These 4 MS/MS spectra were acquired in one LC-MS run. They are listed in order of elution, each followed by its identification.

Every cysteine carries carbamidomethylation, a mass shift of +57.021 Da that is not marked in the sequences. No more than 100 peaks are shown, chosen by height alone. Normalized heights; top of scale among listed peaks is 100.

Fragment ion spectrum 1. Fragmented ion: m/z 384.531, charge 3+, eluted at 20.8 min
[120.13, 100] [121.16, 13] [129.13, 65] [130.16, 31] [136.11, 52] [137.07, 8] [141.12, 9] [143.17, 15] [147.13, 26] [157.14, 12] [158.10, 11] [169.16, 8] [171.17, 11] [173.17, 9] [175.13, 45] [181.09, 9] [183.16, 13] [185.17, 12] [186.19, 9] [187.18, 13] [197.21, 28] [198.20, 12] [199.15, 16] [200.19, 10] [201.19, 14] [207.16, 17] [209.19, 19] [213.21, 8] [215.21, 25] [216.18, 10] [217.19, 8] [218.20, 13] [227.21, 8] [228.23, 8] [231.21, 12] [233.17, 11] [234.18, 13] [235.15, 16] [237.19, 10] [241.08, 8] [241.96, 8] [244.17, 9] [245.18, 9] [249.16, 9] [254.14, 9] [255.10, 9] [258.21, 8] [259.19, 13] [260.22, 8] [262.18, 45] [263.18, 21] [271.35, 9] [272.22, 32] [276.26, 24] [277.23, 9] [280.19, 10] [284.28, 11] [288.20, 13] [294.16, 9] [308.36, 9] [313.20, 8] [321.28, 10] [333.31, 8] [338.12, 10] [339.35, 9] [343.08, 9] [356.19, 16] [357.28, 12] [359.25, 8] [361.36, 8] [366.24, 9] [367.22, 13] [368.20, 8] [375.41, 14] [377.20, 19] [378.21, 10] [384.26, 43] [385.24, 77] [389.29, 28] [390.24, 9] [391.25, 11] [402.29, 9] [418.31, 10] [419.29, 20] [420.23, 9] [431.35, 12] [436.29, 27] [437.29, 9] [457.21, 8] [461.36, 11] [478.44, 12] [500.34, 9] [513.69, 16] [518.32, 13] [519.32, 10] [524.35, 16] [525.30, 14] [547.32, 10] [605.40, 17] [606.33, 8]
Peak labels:
ion	m/z
y1 +R	175.13
y2 +T	276.26
y3 +L	389.29
y4 +E	518.32
y5 +S	605.40
y6++ +Q	367.22
b2 +RD	272.22
b3 +F	419.29
b4 +Q	547.32
a1	129.13
a2	244.17
a3	391.25
F immonium	120.13
y3 isotope	390.24
y5 isotope	606.33
Proposed peptides:
#1 RDFQSELTR (prob. 0.98)

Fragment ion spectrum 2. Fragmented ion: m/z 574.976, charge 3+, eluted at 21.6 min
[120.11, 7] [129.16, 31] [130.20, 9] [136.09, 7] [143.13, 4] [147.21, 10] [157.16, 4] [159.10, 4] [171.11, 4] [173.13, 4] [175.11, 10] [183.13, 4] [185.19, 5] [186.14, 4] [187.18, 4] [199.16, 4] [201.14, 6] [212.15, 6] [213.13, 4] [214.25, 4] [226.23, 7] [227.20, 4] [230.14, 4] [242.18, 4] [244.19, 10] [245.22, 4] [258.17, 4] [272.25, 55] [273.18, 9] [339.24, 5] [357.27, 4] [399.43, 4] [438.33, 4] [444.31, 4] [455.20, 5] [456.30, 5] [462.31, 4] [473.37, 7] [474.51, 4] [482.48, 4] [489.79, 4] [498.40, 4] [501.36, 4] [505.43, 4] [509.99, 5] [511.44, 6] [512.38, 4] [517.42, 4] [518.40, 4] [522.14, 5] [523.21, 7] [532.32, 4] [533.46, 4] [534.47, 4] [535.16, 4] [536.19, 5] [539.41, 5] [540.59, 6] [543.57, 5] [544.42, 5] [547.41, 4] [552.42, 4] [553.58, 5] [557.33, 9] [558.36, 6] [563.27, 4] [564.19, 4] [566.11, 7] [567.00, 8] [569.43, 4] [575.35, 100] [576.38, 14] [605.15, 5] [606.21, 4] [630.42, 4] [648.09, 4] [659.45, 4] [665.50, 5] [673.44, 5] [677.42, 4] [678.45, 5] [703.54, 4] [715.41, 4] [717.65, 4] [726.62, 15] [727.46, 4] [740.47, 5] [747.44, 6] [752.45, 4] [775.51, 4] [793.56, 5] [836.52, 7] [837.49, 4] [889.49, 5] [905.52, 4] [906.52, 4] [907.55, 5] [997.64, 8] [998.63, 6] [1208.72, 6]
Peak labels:
ion	m/z
y1 +R	175.11
y2 +P	272.25
y6	715.41
y13++	740.47
b2 +KD	244.19
b4 +PN	455.20
b5 +P	552.42
b6 +L	665.50
b7 +Q	793.56
b11	1208.72
b11++	605.15
b13++ +KD	726.62
y1-H2O	157.16
y4-NH3	498.40
b2-H2O	226.23
b4-NH3	438.33
b10-H2O++	539.41
Proposed peptides:
#1 KDPNPLQSQSIKDPR (prob. 0.99)

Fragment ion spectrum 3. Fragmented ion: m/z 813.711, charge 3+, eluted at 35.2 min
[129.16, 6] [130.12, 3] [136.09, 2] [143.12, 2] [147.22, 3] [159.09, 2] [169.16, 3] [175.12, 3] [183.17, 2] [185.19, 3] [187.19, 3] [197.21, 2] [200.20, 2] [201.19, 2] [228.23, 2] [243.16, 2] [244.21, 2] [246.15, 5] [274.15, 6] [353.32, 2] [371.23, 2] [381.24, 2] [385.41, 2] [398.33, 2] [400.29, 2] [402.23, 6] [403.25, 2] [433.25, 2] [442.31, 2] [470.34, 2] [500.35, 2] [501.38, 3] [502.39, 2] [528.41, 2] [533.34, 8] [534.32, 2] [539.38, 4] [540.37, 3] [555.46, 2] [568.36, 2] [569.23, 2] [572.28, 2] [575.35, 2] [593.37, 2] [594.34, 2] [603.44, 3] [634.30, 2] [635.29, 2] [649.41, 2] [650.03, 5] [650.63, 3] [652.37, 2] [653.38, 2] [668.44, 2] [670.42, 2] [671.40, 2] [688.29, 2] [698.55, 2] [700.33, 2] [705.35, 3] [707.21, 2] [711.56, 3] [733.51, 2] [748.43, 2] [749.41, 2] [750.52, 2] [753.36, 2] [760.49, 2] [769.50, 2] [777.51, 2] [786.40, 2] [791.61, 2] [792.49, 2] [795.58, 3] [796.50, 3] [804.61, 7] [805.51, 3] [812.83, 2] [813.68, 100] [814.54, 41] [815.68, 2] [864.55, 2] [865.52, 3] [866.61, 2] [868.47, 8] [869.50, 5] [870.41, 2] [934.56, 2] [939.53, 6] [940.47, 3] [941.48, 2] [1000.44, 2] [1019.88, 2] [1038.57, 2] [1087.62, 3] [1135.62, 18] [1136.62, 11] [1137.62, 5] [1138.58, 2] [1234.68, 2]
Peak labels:
ion	m/z
y1 +K	147.22
y4 +PCE	533.34
y5 +H	670.42
y7 +PT	868.47
y8 +A	939.53
y9 +V	1038.57
y10 +P	1135.62
y11 +V	1234.68
y18++	934.56
b2 +SW	274.15
b3 +Q	402.23
b4 +V	501.38
b5 +A	572.28
b11++	539.38
b12++ +Q	603.44
b16++	786.40
y1-H2O	129.16
y5-H2O	652.37
y6-H2O	753.36
a2	246.15
W immonium	159.09
b3 isotope	403.25
y4 isotope	534.32
y7 isotope	869.50
y8 isotope	940.47
y10 isotope	1136.62
Proposed peptides:
#1 SWQVAGGSCSGQVPVAPTHPCEK (prob. 0.99)

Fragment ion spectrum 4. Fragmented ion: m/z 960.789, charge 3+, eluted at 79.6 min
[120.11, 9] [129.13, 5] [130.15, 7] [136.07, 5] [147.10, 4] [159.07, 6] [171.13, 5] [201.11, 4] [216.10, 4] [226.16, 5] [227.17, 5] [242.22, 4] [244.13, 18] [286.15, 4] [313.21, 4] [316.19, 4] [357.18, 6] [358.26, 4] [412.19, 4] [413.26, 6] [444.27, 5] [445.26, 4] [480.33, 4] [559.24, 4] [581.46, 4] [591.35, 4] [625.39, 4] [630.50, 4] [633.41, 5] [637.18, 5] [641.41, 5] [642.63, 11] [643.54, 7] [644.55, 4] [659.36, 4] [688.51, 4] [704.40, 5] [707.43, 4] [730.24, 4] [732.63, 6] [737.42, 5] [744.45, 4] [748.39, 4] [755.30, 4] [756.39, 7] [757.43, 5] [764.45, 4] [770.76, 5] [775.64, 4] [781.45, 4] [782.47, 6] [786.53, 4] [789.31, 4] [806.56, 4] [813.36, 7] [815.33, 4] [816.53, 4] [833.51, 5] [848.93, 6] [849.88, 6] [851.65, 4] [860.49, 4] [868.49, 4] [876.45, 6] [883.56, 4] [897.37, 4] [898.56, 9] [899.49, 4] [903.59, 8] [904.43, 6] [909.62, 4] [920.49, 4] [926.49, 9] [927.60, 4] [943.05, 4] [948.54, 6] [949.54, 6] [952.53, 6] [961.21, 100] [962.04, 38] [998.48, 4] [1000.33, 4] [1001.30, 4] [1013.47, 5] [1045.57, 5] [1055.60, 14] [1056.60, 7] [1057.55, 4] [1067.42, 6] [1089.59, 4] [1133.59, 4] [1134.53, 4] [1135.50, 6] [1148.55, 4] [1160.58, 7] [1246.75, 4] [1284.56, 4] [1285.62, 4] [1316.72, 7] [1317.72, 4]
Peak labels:
ion	m/z
y1 +K	147.10
y6	633.41
y7 +A	704.40
y9 +GH	898.56
y10 +D	1013.47
y11 +F	1160.58
y12++ +V	630.50
y13 +G	1316.72
y14++ +F	732.63
y18++	1000.33
b2 +IG	171.13
b6	641.41
y1-H2O	129.13
b7-NH3	737.42
F immonium	120.11
W immonium	159.07
y9 isotope	899.49
y13 isotope	1317.72
Proposed peptides:
#1 IGLNDQLQDWSFFGVFDGHAGENVSK (prob. 0.99)

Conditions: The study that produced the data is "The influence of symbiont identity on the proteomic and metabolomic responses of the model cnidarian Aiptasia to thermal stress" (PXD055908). Origin (species): Exaiptasia diaphana. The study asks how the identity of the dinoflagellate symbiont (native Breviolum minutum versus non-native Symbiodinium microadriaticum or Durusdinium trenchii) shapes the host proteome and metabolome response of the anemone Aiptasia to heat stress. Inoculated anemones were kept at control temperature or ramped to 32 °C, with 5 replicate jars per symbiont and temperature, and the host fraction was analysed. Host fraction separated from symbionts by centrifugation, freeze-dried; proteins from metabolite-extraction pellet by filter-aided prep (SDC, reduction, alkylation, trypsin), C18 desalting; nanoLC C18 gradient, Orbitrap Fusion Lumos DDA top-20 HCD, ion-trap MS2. Sample conditions: material: host tissue fraction (symbionts removed). Digest: trypsin. MS2 spectra: HCD, acquired on Orbitrap Fusion Lumos. MS2 resolution: low (0.5 m/z tolerance).